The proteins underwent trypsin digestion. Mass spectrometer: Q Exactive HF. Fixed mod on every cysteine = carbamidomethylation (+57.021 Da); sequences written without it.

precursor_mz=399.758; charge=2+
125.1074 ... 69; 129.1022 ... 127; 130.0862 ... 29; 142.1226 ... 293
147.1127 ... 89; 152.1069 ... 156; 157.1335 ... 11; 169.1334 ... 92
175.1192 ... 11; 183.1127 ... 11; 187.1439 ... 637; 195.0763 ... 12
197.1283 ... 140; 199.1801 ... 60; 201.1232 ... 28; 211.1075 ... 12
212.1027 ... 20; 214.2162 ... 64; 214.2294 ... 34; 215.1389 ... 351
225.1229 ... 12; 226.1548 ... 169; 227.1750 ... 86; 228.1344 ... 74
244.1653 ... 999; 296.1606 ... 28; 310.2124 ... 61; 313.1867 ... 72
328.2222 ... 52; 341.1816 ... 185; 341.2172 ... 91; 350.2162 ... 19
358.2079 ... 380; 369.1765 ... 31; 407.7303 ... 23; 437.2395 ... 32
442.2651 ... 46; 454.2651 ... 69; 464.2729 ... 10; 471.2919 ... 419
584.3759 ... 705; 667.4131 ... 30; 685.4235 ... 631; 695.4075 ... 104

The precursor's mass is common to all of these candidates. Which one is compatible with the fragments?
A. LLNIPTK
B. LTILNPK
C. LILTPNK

The answer is B, LTILNPK. Matched b and y ions per candidate: 4 for A, 8 for B and 4 for C.

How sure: secure
Annotated peaks: 129.1022 (y1-H2O) | 130.0862 (y1-NH3) | 147.1127 (y1) | 187.1439 (a2) | 197.1283 (b2-H2O) | 199.1801 (int IL-CO) | 212.1027 (int NP) | 215.1389 (b2) | 226.1548 (y2-H2O) | 227.1750 (int IL) | 228.1344 (int LN) | 244.1653 (y2) | 310.2124 (b3-H2O) | 328.2222 (b3) | 341.1816 (y3-NH3) | 341.2172 (int ILN) | 358.2079 (y3) | 442.2651 (int TILN) | 454.2651 (y4-NH3) | 471.2919 (y4) | 584.3759 (y5) | 667.4131 (y6-H2O) | 685.4235 (y6)